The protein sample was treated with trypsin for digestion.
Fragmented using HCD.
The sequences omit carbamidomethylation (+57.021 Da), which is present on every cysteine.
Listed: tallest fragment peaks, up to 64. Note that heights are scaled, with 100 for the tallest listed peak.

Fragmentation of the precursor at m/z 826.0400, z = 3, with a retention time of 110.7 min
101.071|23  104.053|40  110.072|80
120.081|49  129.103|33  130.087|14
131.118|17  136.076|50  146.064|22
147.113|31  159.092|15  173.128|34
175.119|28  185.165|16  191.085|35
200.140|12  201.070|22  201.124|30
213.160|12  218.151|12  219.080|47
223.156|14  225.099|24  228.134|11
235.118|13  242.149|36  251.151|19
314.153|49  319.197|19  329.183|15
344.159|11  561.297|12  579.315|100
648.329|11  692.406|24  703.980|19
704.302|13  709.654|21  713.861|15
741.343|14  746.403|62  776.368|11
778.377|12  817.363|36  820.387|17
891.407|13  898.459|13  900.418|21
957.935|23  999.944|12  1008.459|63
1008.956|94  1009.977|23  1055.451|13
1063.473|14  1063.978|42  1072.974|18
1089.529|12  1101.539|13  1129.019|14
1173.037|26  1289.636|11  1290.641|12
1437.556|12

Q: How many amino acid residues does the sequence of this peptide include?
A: 21 residues in total.

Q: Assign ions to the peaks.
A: y1 (147.11); y2 (218.15); y3 (319.20); y5 (579.32); y6 (692.41); y9 (1089.53); y11 (1289.64); y12^2 (713.86); y13^2 (778.38); y15^2 (900.42); y16^2 (957.94); y17^2 (1008.46); y18^2 (1072.97); y20^2 (1173.04); b2 (219.08); y1-H2O (129.10); y1-NH3 (130.09); y2-H2O (200.14); y2-NH3 (201.12); y5-H2O (561.30); y15-H2O^2 (891.41); y17-NH3^2 (999.94); y18-H2O^2 (1063.98); b2-H2O (201.07); b3-H2O (314.15); a2 (191.09); internal-HL-CO (223.16); internal-HS (225.10); internal-HL (251.15); immonium M (104.05); immonium H (110.07); immonium Y (136.08); y17^2 13C (1008.96); y11 13C (1290.64)

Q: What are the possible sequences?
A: MSLQ(+0.98)TDEDEHSIEMHLPYTAK (90%); else MSLQTDEDEHSIEMHLPYTAK with an M+1 precursor (5%)
The extra dalton could be deamidation or an isotope peak.